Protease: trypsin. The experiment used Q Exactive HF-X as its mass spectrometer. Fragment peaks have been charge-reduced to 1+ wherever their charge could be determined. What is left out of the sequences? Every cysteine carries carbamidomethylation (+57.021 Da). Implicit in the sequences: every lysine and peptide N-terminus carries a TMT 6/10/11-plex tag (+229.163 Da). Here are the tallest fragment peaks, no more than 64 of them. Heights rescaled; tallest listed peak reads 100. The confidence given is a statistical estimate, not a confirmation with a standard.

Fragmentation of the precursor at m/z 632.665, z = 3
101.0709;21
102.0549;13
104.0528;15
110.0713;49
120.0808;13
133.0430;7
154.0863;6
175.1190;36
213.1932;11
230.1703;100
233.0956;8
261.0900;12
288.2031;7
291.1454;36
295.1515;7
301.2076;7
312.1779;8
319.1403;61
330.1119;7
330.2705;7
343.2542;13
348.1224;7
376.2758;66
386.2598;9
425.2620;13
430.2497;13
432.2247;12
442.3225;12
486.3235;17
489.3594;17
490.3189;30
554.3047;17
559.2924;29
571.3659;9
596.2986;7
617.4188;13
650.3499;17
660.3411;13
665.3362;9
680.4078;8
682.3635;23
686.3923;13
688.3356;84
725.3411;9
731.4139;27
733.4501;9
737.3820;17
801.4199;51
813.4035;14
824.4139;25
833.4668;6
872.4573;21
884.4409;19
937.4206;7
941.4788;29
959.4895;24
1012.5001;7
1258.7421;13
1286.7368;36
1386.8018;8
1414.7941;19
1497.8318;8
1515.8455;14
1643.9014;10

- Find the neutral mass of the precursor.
  1894.973 Da. Working: subtract the proton mass 1.00728 from the m/z, then multiply by 3.

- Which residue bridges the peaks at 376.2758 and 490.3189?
  A gap of 114.0431 fits asparagine (N), residue mass 114.0429.

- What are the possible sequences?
  IVEDDASISSCNK
Probability: 0.99

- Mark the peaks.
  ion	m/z
cleaved tag	230.1703
y1	376.2758
b5	801.4199
y2	490.3189
b7-H2O	941.4788
y5	824.4139
b7	959.4895
b6	872.4573
y4	737.3820
y3	650.3499
immonium E	102.0549
b4	686.3923
b1	343.2542
b2	442.3225
b3	571.3659
immonium C(cam)	133.0430

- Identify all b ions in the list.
  b1, b2, b3, b4, b5, b6 and b7.

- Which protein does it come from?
  Wings apart-like protein homolog (WAPL, Q7Z5K2), residues 150 to 162.

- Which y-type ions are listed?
  y1, y2, y3, y4 and y5.